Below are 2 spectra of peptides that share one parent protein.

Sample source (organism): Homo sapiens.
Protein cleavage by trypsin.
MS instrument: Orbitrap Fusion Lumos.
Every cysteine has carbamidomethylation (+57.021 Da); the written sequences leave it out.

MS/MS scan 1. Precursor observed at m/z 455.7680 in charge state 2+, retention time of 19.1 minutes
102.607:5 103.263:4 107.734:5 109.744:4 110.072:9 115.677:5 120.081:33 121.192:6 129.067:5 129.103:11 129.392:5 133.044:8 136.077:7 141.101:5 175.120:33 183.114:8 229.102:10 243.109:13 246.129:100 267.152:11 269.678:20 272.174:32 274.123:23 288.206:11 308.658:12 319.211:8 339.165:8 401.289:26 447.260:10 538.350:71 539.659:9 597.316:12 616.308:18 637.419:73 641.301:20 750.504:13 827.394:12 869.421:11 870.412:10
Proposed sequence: CLVHILR
Conf.: 0.99
Labelled peaks:
102.607 5 unassigned
103.263 4 unassigned
107.734 5 unassigned
109.744 4 unassigned
110.072 9 immonium H
115.677 5 unassigned
120.081 33 unassigned
121.192 6 unassigned
129.067 5 unassigned
129.103 11 unassigned
129.392 5 unassigned
133.044 8 a1
136.077 7 unassigned
141.101 5 unassigned
175.120 33 y1
183.114 8 unassigned
229.102 10 unassigned
243.109 13 unassigned
246.129 100 a2
267.152 11 unassigned
269.678 20 y4^2
272.174 32 unassigned
274.123 23 b2
288.206 11 y2
308.658 12 unassigned
319.211 8 y5^2
339.165 8 unassigned
401.289 26 y3
447.260 10 precursor-17^2
538.350 71 y4
539.659 9 unassigned
597.316 12 unassigned
616.308 18 unassigned
637.419 73 y5
641.301 20 unassigned
750.504 13 y6
827.394 12 unassigned
869.421 11 unassigned
870.412 10 unassigned

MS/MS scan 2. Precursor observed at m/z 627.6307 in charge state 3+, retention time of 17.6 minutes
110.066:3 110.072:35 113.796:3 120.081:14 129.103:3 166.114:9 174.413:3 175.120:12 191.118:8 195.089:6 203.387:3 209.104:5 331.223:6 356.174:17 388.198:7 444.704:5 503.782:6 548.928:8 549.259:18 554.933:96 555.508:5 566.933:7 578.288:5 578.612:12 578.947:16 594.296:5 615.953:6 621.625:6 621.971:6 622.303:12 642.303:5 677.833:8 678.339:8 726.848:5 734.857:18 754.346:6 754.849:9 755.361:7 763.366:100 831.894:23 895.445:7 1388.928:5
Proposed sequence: FAHGNAELHEWEERR
Conf.: 0.99
Labelled peaks:
110.066 3 unassigned
110.072 35 immonium H
113.796 3 unassigned
120.081 14 immonium F
129.103 3 unassigned
166.114 9 y2^2
174.413 3 unassigned
175.120 12 y1
191.118 8 a2
195.089 6 HG internal
203.387 3 unassigned
209.104 5 AH internal
331.223 6 y2
356.174 17 b3
388.198 7 y5^2
444.704 5 unassigned
503.782 6 unassigned
548.928 8 unassigned
549.259 18 unassigned
554.933 96 y13^3
555.508 5 unassigned
566.933 7 unassigned
578.288 5 unassigned
578.612 12 y14^3
578.947 16 y14^3 13C
594.296 5 unassigned
615.953 6 unassigned
621.625 6 precursor-18^3
621.971 6 unassigned
622.303 12 unassigned
642.303 5 unassigned
677.833 8 y10^2
678.339 8 y10^2 13C
726.848 5 unassigned
734.857 18 y11^2
754.346 6 unassigned
754.849 9 y12-17^2
755.361 7 unassigned
763.366 100 y12^2
831.894 23 y13^2
895.445 7 unassigned
1388.928 5 unassigned

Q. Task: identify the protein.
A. Zinc finger CCCH domain-containing protein 7A (ZC3H7A, Q8IWR0).

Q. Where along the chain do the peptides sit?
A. CLVHILR (608-614), FAHGNAELHEWEERR (923-937).

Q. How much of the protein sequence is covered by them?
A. Out of 971 residues, 22; that is 2%.